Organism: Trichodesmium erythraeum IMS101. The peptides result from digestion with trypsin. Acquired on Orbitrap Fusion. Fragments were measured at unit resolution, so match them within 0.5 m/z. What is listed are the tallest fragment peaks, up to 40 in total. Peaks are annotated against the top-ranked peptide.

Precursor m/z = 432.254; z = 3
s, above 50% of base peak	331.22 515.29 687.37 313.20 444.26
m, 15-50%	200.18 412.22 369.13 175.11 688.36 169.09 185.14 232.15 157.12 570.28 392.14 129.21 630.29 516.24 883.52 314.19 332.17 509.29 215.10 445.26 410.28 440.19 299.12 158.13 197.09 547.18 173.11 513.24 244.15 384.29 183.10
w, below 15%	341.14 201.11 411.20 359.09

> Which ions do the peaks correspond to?
175.11: y1 +R
232.15: y2 +G
331.22: y3 +V
444.26: y4 +L
515.29: y5 +A
630.29: y6 +D
687.37: y7 +G
883.52: y9 +PV
185.14: b2 +IA
313.20: b3 +Q
412.22: b4 +V
509.29: b5 +P
215.10: y2-17
384.29: a4
157.12: a2 or y1-18
445.26: y4 iso1
516.24: y5 iso1
688.36: y7 iso1

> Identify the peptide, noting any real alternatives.
IAQVPVGDALVGR (0.99)

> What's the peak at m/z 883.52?
m/z 883.52: y9, the last 9 residues (PVGDALVGR), charge 1+.

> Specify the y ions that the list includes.
y1, y2, y3, y4, y5, y6, y7 and y9.